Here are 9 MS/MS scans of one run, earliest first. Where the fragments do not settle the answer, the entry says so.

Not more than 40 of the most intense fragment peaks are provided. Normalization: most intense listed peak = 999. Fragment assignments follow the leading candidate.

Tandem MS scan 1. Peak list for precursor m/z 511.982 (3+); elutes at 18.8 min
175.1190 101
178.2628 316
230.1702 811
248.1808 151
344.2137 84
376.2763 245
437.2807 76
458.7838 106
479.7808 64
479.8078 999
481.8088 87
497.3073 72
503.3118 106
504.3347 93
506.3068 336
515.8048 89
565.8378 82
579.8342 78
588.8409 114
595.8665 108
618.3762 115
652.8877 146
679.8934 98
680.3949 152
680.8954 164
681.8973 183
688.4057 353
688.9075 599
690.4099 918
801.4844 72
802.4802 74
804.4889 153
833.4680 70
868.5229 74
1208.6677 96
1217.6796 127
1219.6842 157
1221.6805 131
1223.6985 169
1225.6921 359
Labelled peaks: y1 +K[TMT6plex] = 376.2763 | y2 +Q = 504.3347 | y3 +N = 618.3762 | y5 +TN = 833.4680 | y6(2+) +K[TMT6plex] = 595.8665 | b1 +[TMT6plex]-N = 344.2137 | b4(2+) +K[TMT6plex]TN = 458.7838 | b5(2+) +N = 515.8048 | b6(2+) +Q = 579.8342 | precursor-NH3(3+) = 506.3068 | intact tag = 230.1702
Proposed peptide: [TMT6plex]-NK[TMT6plex]TNNQK[TMT6plex], secure, 99%
Protein: CCAAT/enhancer-binding protein zeta (Cebpz, G3HX93) | Location: 221-227 | Residues whose order the peaks leave open: T3-N4

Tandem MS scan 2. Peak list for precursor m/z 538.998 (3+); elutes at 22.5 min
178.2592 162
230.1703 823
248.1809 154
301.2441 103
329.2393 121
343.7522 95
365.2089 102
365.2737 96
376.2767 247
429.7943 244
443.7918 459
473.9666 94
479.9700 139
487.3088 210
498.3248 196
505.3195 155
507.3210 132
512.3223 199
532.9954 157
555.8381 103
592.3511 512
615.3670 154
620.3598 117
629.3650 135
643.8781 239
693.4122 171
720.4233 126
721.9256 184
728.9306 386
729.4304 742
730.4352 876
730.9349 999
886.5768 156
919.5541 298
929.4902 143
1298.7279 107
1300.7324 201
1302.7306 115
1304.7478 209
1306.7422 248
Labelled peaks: y1 +K[TMT6plex] = 376.2767 | y2 +E = 505.3195 | y3 +S = 592.3511 | y4(2+) +H = 365.2089 | y6 +AE = 929.4902 | y7(2+) +K[TMT6plex] = 643.8781 | b1 +[TMT6plex]-V = 329.2393 | b2(2+) +K[TMT6plex] = 343.7522 | b4 +AE = 886.5768 | b4(2+) = 443.7918 | b5(2+) +H = 512.3223 | b6(2+) +S = 555.8381 | b7(2+) +E = 620.3598 | y2-H2O = 487.3088 | a1 = 301.2441 | precursor-H2O(3+) = 532.9954 | intact tag = 230.1703
Proposed peptide: [TMT6plex]-VK[TMT6plex]AEHSEK[TMT6plex], secure, 99%
Residues whose order the peaks leave open: A3-E4

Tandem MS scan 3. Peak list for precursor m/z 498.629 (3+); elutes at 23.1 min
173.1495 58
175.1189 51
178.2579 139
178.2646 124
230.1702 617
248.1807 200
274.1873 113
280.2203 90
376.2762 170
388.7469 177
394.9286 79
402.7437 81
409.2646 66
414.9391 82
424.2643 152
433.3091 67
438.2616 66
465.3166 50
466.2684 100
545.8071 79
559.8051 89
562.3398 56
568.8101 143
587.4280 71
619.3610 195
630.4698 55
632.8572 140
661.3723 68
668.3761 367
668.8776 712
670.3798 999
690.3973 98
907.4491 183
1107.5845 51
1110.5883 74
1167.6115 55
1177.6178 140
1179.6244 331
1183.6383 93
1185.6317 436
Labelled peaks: y1 +K[TMT6plex] = 376.2762 | y3 +GE = 562.3398 | y4 +G = 619.3610 | y5 +A = 690.3973 | y7 +GC[Carbamidomethyl] = 907.4491 | b1 +[TMT6plex]-K[TMT6plex] = 587.4280 | b3(2+) +GC[Carbamidomethyl] = 402.7437 | b4(2+) +A = 438.2616 | b7(2+) +GGE = 559.8051 | intact tag = 230.1702
Proposed peptide: [TMT6plex]-K[TMT6plex]GC[Carbamidomethyl]AGGEK[TMT6plex], probable, 90%
Residues whose order the peaks leave open: G2-C3, G6-E7

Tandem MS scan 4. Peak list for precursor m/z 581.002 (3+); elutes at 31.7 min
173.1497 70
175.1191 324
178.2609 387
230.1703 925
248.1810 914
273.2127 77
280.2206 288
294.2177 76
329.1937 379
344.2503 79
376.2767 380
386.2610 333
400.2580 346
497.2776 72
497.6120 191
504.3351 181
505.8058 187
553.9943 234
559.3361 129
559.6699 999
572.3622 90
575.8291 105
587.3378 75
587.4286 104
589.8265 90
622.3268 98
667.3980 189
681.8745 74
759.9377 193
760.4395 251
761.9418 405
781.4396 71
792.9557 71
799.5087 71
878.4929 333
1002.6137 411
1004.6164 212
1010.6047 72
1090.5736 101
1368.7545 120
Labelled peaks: y1 +K[TMT6plex] = 376.2767 | y2 +Q = 504.3351 | y3 +Y = 667.3980 | y4 +N = 781.4396 | y5 +P = 878.4929 | b1 +[TMT6plex]-K[TMT6plex] = 587.4286 | b1(2+) = 294.2177 | y7-CH4SO = 1090.5736 | b3-CH4SO = 799.5087 | b5-CH4SO = 1010.6047 | precursor-CH4SO(3+) = 559.6699 | intact tag = 230.1703
Proposed peptide: [TMT6plex]-K[TMT6plex]M[Oxidation]EPNYQK[TMT6plex], probable, 90%
Protein: Elongator complex protein 1 (Elp1, G3H9F5) | Location: 926-933 | Residues whose order the peaks leave open: M2-E3

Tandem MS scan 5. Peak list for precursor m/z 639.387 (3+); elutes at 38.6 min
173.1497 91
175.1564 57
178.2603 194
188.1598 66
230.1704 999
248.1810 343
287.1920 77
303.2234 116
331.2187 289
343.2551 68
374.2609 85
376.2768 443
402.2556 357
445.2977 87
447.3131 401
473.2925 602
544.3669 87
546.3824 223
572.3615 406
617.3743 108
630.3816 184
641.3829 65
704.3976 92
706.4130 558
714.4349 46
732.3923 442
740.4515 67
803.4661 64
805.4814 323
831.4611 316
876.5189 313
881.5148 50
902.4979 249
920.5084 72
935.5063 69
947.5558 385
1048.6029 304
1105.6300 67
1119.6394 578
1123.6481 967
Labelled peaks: y1 +K[TMT6plex] = 376.2768 | b9(2+) = 706.4130 | intact tag = 230.1704
Proposed peptide: [TMT6plex]-QLK[TMT6plex]GPVSDQEK[TMT6plex], uncertain, 60%

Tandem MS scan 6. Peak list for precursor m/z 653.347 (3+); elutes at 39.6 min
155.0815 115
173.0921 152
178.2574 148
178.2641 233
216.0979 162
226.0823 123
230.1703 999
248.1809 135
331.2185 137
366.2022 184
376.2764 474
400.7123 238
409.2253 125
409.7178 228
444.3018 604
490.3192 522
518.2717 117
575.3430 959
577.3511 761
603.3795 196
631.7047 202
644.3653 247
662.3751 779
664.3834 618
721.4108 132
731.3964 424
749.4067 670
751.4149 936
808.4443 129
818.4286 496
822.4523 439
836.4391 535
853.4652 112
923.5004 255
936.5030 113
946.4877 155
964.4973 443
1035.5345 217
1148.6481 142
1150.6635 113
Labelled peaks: y1 +K[TMT6plex] = 376.2764 | y2 +N = 490.3192 | y3 +S = 577.3511 | y4 +S = 664.3834 | y5 +S = 751.4149 | y6 +A = 822.4523 | y7 +T = 923.5004 | b1 +[TMT6plex]-T = 331.2185 | b2 +L = 444.3018 | b3 +M = 575.3430 | b4 +S = 662.3751 | b5 +S = 749.4067 | b6 +S = 836.4391 | b7 +Q = 964.4973 | b8 +A = 1035.5345 | b4-H2O = 644.3653 | b5-H2O = 731.3964 | b6-H2O = 818.4286 | b7-H2O = 946.4877 | a5 = 721.4108 | a6 = 808.4443 | a7 = 936.5030 | int(AT-H2O) = 155.0815 | int(AT) = 173.0921 | int(SQ) = 216.0979 | intact tag = 230.1703
Proposed peptide: [TMT6plex]-TLMSSSQATASSSNK[TMT6plex], secure, 99%
Protein: Proteasome adapter and scaffold protein ECM29 (Ecpas, A0A9J7JAL6) | Location: 632-646 | Residues whose order the peaks leave open: none

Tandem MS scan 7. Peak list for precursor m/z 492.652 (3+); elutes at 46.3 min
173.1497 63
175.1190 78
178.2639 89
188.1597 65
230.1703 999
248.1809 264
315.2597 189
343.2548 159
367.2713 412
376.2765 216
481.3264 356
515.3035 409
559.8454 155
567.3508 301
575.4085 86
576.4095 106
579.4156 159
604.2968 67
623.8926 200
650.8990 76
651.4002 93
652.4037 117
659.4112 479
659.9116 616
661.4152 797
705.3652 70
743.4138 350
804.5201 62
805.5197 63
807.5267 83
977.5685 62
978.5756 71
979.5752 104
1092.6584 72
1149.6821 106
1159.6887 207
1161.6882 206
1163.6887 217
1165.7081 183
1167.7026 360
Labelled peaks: y1 +K[TMT6plex] = 376.2765 | y2(2+) +K[TMT6plex] = 367.2713 | y4(2+) +LD = 481.3264 | y6(2+) +GD = 567.3508 | b1 +[TMT6plex]-I = 343.2548 | b3 +GD = 515.3035 | b5 +LD = 743.4138 | a1 = 315.2597 | intact tag = 230.1703
Proposed peptide: [TMT6plex]-IGDLDK[TMT6plex]K[TMT6plex], probable, 90%; alternatively [TMT6plex]-LGDIDK[TMT6plex]K[TMT6plex], outside chance, 5%
Residues whose order the peaks leave open: G2-D3, L4-D5

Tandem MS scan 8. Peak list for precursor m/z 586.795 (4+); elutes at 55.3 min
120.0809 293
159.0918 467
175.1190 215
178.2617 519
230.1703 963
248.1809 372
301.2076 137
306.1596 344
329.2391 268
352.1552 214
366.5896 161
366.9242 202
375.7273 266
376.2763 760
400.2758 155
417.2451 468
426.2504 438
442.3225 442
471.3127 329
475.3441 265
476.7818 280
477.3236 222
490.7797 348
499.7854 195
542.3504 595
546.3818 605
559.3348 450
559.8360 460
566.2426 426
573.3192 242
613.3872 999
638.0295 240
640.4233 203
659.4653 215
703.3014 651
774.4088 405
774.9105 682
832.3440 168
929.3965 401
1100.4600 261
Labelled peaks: y1 +R = 175.1190 | y2 +M = 306.1596 | y4 +ME = 566.2426 | y5 +H = 703.3014 | y5(2+) = 352.1552 | y6 +E = 832.3440 | y7 +P = 929.3965 | y9 +GN = 1100.4600 | b1 +[TMT6plex]-A = 301.2076 | b2 +V = 400.2758 | b3 +A = 471.3127 | b4 +A = 542.3504 | b5 +A = 613.3872 | b6(2+) +H = 375.7273 | b7(2+) +T = 426.2504 | b8(2+) +F = 499.7854 | b9(2+) +F = 573.3192 | b7-H2O(2+) = 417.2451 | b8-H2O(2+) = 490.7797 | F immonium = 120.0809 | intact tag = 230.1703
Proposed peptide: [TMT6plex]-AVAAAHTFFVGNPEHMEMR, secure, 99%
Residues whose order the peaks leave open: G11-N12, M16-E17

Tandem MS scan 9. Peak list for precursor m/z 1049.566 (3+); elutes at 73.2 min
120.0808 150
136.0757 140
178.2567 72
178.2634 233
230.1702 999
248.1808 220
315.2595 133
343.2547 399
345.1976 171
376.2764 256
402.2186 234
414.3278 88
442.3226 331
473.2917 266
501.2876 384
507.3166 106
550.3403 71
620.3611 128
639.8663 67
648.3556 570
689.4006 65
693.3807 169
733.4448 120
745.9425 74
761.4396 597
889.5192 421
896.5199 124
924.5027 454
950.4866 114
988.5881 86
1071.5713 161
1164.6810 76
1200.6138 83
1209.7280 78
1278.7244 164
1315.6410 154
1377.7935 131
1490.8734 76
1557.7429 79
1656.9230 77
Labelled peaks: y1 +K[TMT6plex] = 376.2764 | y2 +M = 507.3166 | y4 +GE = 693.3807 | y6 +NK[TMT6plex] = 1164.6810 | y7 +N = 1278.7244 | y7(2+) = 639.8663 | y8 +V = 1377.7935 | y8(2+) = 689.4006 | y9 +I = 1490.8734 | y9(2+) = 745.9425 | b1 +[TMT6plex]-D = 345.1976 | b2 +G = 402.2186 | b3 +V = 501.2876 | b4 +F = 648.3556 | b5 +L = 761.4396 | b6 +Y = 924.5027 | b7 +F = 1071.5713 | b8 +E = 1200.6138 | b9 +D = 1315.6410 | b12 +NAG = 1557.7429 | a3 = 473.2917 | a4 = 620.3611 | a5 = 733.4448 | F immonium = 120.0808 | Y immonium = 136.0757 | intact tag = 230.1702
Proposed peptide: [TMT6plex]-DGVFLYFEDNAGVIVNNK[TMT6plex]GEMK[TMT6plex], secure, 99%
Residues whose order the peaks leave open: N10-G12, N17-K18, G19-E20

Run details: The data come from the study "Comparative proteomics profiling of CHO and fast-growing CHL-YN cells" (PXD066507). The sample under study is from Cricetulus griseus. Sample details: tmt channels: CHO-K1-IgG cells, CHL-YN-IgG cells, lung tissue (triplicates); fraction: 12. Proteolysis: trypsin. Spectra from Orbitrap Fusion Lumos, fragmentation method HCD.